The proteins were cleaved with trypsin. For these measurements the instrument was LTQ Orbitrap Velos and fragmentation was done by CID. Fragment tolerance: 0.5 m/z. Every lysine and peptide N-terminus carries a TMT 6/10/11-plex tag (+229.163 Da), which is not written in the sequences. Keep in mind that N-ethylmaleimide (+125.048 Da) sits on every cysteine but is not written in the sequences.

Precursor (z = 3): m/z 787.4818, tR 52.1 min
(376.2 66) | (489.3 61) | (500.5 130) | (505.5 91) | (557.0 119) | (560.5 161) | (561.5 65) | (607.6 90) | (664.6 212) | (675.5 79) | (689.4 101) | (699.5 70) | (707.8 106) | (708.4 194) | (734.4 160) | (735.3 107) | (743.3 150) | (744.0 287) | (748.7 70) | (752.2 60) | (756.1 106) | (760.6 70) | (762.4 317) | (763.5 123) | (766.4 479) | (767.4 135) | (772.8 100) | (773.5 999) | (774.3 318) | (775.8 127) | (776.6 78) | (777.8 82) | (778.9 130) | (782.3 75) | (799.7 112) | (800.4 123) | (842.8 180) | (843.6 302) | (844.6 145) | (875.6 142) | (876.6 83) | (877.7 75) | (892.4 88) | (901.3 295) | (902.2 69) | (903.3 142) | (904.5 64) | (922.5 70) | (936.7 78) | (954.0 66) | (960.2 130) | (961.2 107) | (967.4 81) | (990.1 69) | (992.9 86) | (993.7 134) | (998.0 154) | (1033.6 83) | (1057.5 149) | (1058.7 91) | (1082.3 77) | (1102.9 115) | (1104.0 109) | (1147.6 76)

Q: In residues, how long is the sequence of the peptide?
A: 16 residues in total.

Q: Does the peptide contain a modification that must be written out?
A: None.

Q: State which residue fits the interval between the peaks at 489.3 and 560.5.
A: The residue matching the gap of 71.2 is alanine (A), residue mass 71.0.

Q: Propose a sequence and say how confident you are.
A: KGNIQLTNSAISDALK
How sure: confident, 99%

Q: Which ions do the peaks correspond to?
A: 376.2 = y1, 489.3 = y2, 560.5 = y3, 675.5 = y4, 762.4 = y5, 875.6 = y6, 1033.6 = y8, 1147.6 = y9, 500.5 = b5^2, 557.0 = b6^2, 607.6 = b7^2, 664.6 = b8^2, 800.4 = b11^2, 843.6 = b12^2, 901.3 = b13^2, 936.7 = b14^2, 561.5 = y3 iso1, 763.5 = y5 iso1, 876.6 = y6 iso1

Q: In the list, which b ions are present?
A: b5, b6, b7, b8, b11, b12, b13 and b14.

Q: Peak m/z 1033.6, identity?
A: The peak at m/z 1033.6 is y8: the last 8 residues (SAISDALK), charge 1+.

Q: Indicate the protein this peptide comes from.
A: Interferon-inducible GTPase 1 (Iigp1, Q9QZ85), residues 48 to 63.

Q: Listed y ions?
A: y1, y2, y3, y4, y5, y6, y8 and y9.